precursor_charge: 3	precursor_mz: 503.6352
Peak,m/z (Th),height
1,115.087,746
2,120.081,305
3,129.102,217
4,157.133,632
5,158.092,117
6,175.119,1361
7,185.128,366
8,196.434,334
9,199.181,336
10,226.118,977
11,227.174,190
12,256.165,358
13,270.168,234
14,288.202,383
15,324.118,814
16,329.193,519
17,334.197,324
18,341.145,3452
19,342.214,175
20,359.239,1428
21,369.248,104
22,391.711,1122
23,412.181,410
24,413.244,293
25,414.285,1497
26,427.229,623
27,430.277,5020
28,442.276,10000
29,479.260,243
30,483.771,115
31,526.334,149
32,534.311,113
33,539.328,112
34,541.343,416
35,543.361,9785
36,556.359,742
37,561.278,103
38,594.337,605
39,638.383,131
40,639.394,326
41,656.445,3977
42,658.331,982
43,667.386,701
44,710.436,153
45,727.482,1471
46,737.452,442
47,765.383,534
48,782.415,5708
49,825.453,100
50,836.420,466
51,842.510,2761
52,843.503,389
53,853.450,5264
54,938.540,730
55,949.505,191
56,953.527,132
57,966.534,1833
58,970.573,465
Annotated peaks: [(175.119, "y1 +R"), (288.202, "y2 +I"), (359.239, "y3 +A"), (430.277, "y4 +A"), (543.361, "y5 +L"), (656.445, "y6 +I"), (727.482, "y7 +A"), (842.510, "y8 +D"), (970.573, "y9 +Q"), (534.311, "y10++ +P"), (329.193, "b3 +RTA"), (442.276, "b4 +L"), (539.328, "b5 +P"), (270.168, "b5++"), (667.386, "b6 +Q"), (334.197, "b6++"), (782.415, "b7 +D"), (391.711, "b7++"), (853.450, "b8 +A"), (427.229, "b8++"), (966.534, "b9 +I"), (483.771, "b9++"), (158.092, "y1-NH3"), (342.214, "y3-NH3"), (526.334, "y5-NH3"), (765.383, "b7-NH3"), (836.420, "b8-NH3"), (949.505, "b9-NH3"), (414.285, "a4"), (639.394, "a6"), (825.453, "a8"), (938.540, "a9"), (157.133, "int. AL-CO"), (185.128, "int. AL"), (199.181, "int. IL-CO"), (226.118, "int. PQ"), (227.174, "int. IL"), (256.165, "int. LAA"), (341.145, "int. PQD"), (369.248, "int. AILA"), (412.181, "int. PQDA")]
Ranking:
* RTALPQDAILAAIR (confident, 99%)
Modifications: none
Theoretical neutral mass: 1507.8835 Da
Precursor error: +0.2 ppm
Explained intensity: 90%
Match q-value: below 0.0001
Protein: xanthine dehydrogenase (SMACR_04084, A0A8S8ZLZ7)
Protein positions: 429-442
Species: Sordaria macrospora
Stretches of unproven order: R1-A3

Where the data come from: Material from Sordaria macrospora was analysed. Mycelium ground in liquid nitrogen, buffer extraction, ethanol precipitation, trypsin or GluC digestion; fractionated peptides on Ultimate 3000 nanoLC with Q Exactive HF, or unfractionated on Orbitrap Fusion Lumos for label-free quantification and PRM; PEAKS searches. Sample conditions: strain: R19027 (wild type); genotype: wild type; genome: PRJNA391581; material: mycelium; time: 7 days; medium: BMM liquid medium; method: trypsin digestion, pH 8. Protein digestion was performed with trypsin.